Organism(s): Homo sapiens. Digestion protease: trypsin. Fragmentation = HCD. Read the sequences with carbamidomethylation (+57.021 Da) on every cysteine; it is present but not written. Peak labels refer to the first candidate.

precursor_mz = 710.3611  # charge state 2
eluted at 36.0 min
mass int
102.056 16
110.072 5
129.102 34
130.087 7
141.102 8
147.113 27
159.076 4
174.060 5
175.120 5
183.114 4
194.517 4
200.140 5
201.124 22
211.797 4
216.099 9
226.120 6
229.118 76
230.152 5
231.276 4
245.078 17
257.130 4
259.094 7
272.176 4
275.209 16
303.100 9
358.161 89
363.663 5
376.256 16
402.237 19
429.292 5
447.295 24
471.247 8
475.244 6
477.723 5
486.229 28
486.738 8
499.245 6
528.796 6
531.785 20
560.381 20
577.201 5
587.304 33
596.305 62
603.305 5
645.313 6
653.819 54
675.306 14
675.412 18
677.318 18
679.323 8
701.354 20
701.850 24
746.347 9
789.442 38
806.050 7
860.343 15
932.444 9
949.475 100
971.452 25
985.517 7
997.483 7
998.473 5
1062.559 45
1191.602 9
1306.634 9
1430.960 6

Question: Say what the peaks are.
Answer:
m/z 147.113: y1 +K
m/z 275.209: y2 +K
m/z 376.256: y3 +T
m/z 447.295: y4 +A
m/z 560.381: y5 +I
m/z 675.412: y6 +D
m/z 789.442: y7 +N
m/z 949.475: y8 +C
m/z 475.244: y8(2+)
m/z 1062.559: y9 +L
m/z 531.785: y9(2+)
m/z 1191.602: y10 +E
m/z 596.305: y10(2+)
m/z 1306.634: y11 +D
m/z 653.819: y11(2+)
m/z 229.118: b2 +LD
m/z 358.161: b3 +E
m/z 471.247: b4 +L
m/z 860.343: b7 +CND
m/z 129.102: y1-H2O
m/z 130.087: y1-NH3
m/z 932.444: y8-NH3
m/z 587.304: y10-H2O(2+)
m/z 645.313: y11-NH3(2+)
m/z 201.124: a2
m/z 701.354: precursor-H2O(2+)
m/z 701.850: precursor-NH3(2+)
m/z 230.152: internal TK
m/z 245.078: internal DE
m/z 102.056: Imm-E

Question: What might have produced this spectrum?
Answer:
#1 LDELCNDIATKK, 99%

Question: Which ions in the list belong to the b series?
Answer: b2, b3, b4 and b7.

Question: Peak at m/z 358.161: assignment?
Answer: You are looking at b3 at m/z 358.161, which corresponds to the first 3 residues (LDE), charge 1+.

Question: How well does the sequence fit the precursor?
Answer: Using the theoretical m/z of 710.3610, one obtains an error of +0.1 ppm.

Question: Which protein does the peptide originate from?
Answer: Bromodomain-containing protein 8 (BRD8, Q9H0E9), residues 138 to 149.